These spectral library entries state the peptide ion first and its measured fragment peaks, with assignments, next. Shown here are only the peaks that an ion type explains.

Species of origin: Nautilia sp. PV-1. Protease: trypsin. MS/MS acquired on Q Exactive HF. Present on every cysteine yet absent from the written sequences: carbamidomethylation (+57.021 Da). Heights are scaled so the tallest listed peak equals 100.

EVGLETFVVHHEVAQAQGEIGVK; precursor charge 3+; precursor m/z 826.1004
- pic 120.08 / 7 immonium F
- pic 129.10 / 9 y1-H2O+
- pic 130.09 / 6 y1-NH3+
- pic 147.11 / 8 y1+
- pic 201.12 / 100 a2+
- pic 211.11 / 33 b2-H2O+
- pic 229.12 / 22 b2+
- pic 268.13 / 9 b3-H2O+
- pic 286.14 / 13 b3+
- pic 303.20 / 11 y3+
- pic 381.21 / 11 b4-H2O+
- pic 416.29 / 12 y4+
- pic 602.35 / 14 y6+
- pic 611.30 / 8 b6-H2O+
- pic 683.36 / 13 y13++
- pic 751.89 / 44 y14++
- pic 801.44 / 40 y8+
- pic 850.96 / 11 y16++
- pic 924.48 / 27 y17++
- pic 929.50 / 8 y9+
- pic 975.01 / 33 y18++
- pic 975.51 / 60 y18++ iso1
- pic 1000.54 / 11 y10+
- pic 1030.52 / 22 y19-H2O++
- pic 1039.53 / 37 y19++
- pic 1099.61 / 8 y11+
- pic 1124.58 / 55 y21++
- pic 1228.65 / 9 y12+
- pic 1365.71 / 11 y13+
Posterior probability: 99%

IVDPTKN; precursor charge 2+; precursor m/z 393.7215
- pic 133.06 / 3 y1+
- pic 171.11 / 5 internal PT-CO
- pic 181.10 / 1 internal PT-H2O
- pic 185.09 / 4 internal DP-CO
- pic 185.16 / 100 a2+
- pic 187.11 / 3 internal VD-CO
- pic 199.11 / 11 internal PT
- pic 212.14 / 9 internal TK-H2O
- pic 213.09 / 8 internal DP
- pic 213.16 / 22 b2+
- pic 215.10 / 3 internal VD
- pic 230.13 / 3 y4++
- pic 230.15 / 25 internal TK
- pic 244.13 / 5 y2-NH3+
- pic 261.16 / 31 y2+
- pic 296.12 / 6 internal DPT-H2O
- pic 309.19 / 4 internal PTK-H2O
- pic 314.13 / 16 internal DPT
- pic 327.20 / 28 internal PTK
- pic 328.19 / 5 b3+
- pic 344.19 / 3 y3-H2O+
- pic 362.20 / 9 y3+
- pic 441.25 / 5 y4-H2O+
- pic 442.23 / 21 y4-NH3+
- pic 459.26 / 76 y4+
- pic 556.27 / 5 y5-H2O+
- pic 557.25 / 6 y5-NH3+
- pic 574.28 / 32 y5+
- pic 673.35 / 12 y6+
Posterior probability: 99%

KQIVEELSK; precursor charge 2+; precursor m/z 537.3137
- pic 101.11 / 5 a1+
- pic 129.10 / 100 y1-H2O+
- pic 130.09 / 32 y1-NH3+
- pic 147.11 / 35 y1+
- pic 216.13 / 8 y2-H2O+
- pic 229.12 / 9 internal VE
- pic 234.14 / 26 y2+
- pic 239.15 / 18 b2-H2O+
- pic 240.13 / 21 b2-NH3+
- pic 347.23 / 23 y3+
- pic 358.16 / 7 internal VEE
- pic 370.24 / 8 b3+
- pic 464.26 / 6 b8++
- pic 471.24 / 7 internal IVEE
- pic 476.27 / 9 y4+
- pic 605.32 / 18 y5+
- pic 704.38 / 23 y6+
- pic 817.47 / 39 y7+
- pic 928.50 / 9 y8-NH3+
- pic 945.52 / 17 y8+
Posterior probability: 99%

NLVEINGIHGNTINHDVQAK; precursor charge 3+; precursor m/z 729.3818
- pic 110.07 / 4 immonium H
- pic 129.10 / 2 y1-H2O+
- pic 147.11 / 3 y1+
- pic 172.07 / 2 internal NG
- pic 200.14 / 100 a2+
- pic 201.12 / 2 y2-NH3+
- pic 218.15 / 2 y2+
- pic 228.13 / 41 b2+
- pic 229.12 / 10 internal VE
- pic 309.19 / 2 b3-H2O+
- pic 310.17 / 2 b3-NH3+
- pic 327.20 / 20 b3+
- pic 329.18 / 3 y3-NH3+
- pic 346.21 / 8 y3+
- pic 445.28 / 11 y4+
- pic 456.25 / 7 b4+
- pic 560.30 / 8 y5+
- pic 598.80 / 2 y11++
- pic 658.82 / 2 y12-NH3++
- pic 667.33 / 21 y12++
- pic 697.36 / 7 y6+
- pic 723.87 / 3 y13++
- pic 752.38 / 8 y14++
- pic 800.90 / 3 y15-NH3++
- pic 809.41 / 17 y15++
- pic 811.40 / 7 y7+
- pic 857.43 / 3 y16-NH3++
- pic 857.93 / 5 y16-NH3++ iso1
- pic 865.95 / 16 y16++
- pic 871.43 / 6 b16++
- pic 921.46 / 10 y17-H2O++
- pic 930.47 / 31 y17++
- pic 976.48 / 2 b18-NH3++
- pic 980.00 / 24 y18++
- pic 980.50 / 34 y18++ iso1
- pic 985.00 / 2 b18++
- pic 1025.53 / 3 y9+
- pic 1196.60 / 16 y11+
- pic 1333.65 / 11 y12+
Posterior probability: 99%

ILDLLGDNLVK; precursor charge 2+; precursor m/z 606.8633
- pic 129.10 / 8 y1-H2O+
- pic 130.09 / 8 y1-NH3+
- pic 147.11 / 10 y1+
- pic 199.18 / 100 a2+
- pic 201.12 / 8 internal LD-CO
- pic 227.17 / 39 b2+
- pic 229.12 / 18 internal LD
- pic 287.10 / 5 internal GDN
- pic 342.20 / 73 b3+
- pic 359.26 / 6 y3+
- pic 400.18 / 19 internal LGDN
- pic 455.28 / 8 b4+
- pic 473.31 / 25 y4+
- pic 588.34 / 5 y5+
- pic 645.36 / 53 y6+
- pic 758.44 / 49 y7+
- pic 871.52 / 20 y8+
- pic 986.55 / 74 y9+
- pic 1099.64 / 14 y10+
Posterior probability: 99%

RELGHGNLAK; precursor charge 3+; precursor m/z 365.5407
- pic 102.06 / 3 immonium E
- pic 110.07 / 26 immonium H
- pic 129.10 / 62 y1-H2O+
- pic 130.09 / 50 y1-NH3+
- pic 147.11 / 68 y1+
- pic 172.07 / 4 internal GN
- pic 191.12 / 30 b3-H2O++
- pic 218.15 / 5 y2+
- pic 285.16 / 3 internal GNL
- pic 297.16 / 17 b5++
- pic 325.67 / 16 b6++
- pic 373.69 / 3 b7-H2O++
- pic 382.69 / 100 b7++
- pic 399.24 / 5 b3+
- pic 428.26 / 4 a4+
- pic 439.23 / 6 b8++
- pic 456.26 / 34 b4+
- pic 502.30 / 6 y5+
Posterior probability: 99%